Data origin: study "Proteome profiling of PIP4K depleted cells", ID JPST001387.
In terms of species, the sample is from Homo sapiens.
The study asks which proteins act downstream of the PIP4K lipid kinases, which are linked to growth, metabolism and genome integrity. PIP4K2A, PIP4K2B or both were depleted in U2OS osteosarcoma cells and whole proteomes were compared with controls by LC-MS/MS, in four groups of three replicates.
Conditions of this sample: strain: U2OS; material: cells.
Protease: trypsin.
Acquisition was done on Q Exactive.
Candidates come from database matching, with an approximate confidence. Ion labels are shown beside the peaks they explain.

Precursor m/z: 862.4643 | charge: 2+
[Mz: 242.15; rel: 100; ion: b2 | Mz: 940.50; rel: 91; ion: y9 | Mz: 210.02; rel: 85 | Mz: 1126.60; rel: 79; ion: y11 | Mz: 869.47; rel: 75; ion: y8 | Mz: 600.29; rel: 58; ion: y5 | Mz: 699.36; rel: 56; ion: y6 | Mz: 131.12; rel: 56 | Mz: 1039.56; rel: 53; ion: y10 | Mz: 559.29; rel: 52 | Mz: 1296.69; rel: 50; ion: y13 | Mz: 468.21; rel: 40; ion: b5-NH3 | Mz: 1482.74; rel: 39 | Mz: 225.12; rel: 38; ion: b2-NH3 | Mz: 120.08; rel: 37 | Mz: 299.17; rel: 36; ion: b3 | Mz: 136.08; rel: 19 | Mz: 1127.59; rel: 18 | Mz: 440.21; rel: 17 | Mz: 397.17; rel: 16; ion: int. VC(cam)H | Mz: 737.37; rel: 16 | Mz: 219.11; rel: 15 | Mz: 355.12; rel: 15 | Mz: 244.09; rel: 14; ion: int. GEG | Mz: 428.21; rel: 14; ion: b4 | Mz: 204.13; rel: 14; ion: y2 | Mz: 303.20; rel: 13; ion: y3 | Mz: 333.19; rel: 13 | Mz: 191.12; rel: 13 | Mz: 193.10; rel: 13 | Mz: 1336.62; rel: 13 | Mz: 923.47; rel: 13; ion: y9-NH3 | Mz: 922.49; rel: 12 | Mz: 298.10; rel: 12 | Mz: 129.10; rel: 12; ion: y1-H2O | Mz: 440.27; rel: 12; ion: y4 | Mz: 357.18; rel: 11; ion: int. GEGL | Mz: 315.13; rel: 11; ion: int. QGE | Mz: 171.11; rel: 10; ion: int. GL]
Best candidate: LQGEGLSVAGIVC(cam)HVGK (almost certain)
Calculated mass: 1722.9087 Da | Matched intensity: 65% | Cleavages seen: 12 of 16 | Protein: Dehydrogenase/reductase SDR family member 2, mitochondrial (DHRS2, Q13268) | Residues: 80-96 | Neutral mass: 1722.914 Da | Order not fixed by the main ion series: L1-Q2, G5-L6, G10-I11, G16-K17